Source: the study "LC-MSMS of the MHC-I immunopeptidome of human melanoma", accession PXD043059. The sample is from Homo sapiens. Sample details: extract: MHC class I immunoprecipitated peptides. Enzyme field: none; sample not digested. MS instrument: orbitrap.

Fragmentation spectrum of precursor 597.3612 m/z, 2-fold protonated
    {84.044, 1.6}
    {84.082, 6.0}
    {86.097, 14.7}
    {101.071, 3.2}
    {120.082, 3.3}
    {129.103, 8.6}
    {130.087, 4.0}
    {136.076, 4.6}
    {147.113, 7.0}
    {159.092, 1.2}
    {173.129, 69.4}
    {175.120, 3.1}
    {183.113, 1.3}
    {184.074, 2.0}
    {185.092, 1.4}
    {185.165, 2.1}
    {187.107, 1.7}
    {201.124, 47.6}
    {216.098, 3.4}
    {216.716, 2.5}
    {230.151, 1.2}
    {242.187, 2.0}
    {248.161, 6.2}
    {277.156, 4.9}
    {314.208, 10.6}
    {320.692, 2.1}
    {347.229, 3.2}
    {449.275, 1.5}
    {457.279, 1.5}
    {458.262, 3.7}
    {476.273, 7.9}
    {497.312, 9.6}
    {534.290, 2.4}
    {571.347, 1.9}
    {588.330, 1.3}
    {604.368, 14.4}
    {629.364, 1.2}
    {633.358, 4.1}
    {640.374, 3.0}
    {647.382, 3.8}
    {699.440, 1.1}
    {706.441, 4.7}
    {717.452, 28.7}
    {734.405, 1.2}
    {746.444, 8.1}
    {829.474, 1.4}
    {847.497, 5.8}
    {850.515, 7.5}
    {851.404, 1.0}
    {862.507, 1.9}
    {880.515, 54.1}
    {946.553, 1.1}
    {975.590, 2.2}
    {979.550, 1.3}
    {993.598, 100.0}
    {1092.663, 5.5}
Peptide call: TVLYLKEVTK
Chance of being right: 0.99
Mods: none; Intensity explained: 84%; Cleavages seen: 9 of 9; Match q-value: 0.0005; Measured neutral mass: 1192.708 Da; Order taken from the database: none
Peaks accounted for:
84.044,imm E-H2O
84.082,imm K-NH3
86.097,imm L/I
129.103,y1-H2O
130.087,y1-NH3
136.076,imm Y
147.113,y1
173.129,a2
183.113,b2-H2O
201.124,b2
230.151,y2-H2O
242.187,int LK
248.161,y2
277.156,int LY
314.208,b3
347.229,y3
458.262,y4-H2O
476.273,y4
534.290,int YLKE
604.368,y5
699.440,y6-H2O
717.452,y6
847.497,b7
862.507,y7-H2O
880.515,y7
946.553,b8
975.590,y8-H2O
993.598,y8
1092.663,y9